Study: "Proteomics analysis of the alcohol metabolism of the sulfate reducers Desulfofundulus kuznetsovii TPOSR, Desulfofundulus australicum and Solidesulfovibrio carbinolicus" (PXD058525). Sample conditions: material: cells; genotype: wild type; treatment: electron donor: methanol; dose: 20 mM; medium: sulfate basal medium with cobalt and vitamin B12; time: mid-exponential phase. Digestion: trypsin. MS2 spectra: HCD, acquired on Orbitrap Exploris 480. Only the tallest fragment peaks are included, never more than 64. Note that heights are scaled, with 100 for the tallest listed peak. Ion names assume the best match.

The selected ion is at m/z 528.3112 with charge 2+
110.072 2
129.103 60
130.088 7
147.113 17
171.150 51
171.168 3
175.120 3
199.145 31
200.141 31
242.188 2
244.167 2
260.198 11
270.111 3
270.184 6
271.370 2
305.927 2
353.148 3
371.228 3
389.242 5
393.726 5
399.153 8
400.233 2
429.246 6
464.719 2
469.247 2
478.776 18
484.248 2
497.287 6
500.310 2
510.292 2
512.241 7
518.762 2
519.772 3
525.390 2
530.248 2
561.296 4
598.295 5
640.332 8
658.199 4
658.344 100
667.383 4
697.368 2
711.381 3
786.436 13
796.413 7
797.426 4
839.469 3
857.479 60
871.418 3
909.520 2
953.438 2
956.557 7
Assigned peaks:
y1 +K 147.11
y2 +L 260.20
y3 +E 389.24
y5 +GD 561.30
y6 +P 658.34
y7 +K 786.44
y7++ 393.73
y8 +A 857.48
y8++ 429.25
y9 +V 956.56
y9++ 478.78
b2 +VV 199.15
b3 +A 270.18
b7 667.38
b8 +E 796.41
b9 +L 909.52
y1-H2O 129.10
y1-NH3 130.09
y3-H2O 371.23
y6-H2O 640.33
y8-H2O 839.47
a2 171.15
a3 242.19
AK internal 200.14
PGD internal 270.11
PGDE internal 399.15
PGDEL internal 512.24
Likeliest peptide: VVAKPGDELK, near certain
Modifications: none
Theoretical neutral mass: 1054.6023 Da
Mass error: +5.3 ppm
Matched intensity: 88%
Protein: Membrane fusion protein biotin-lipoyl like domain-containing protein (C3Y92_05345, A0A4P6HI28)
Location: 108-117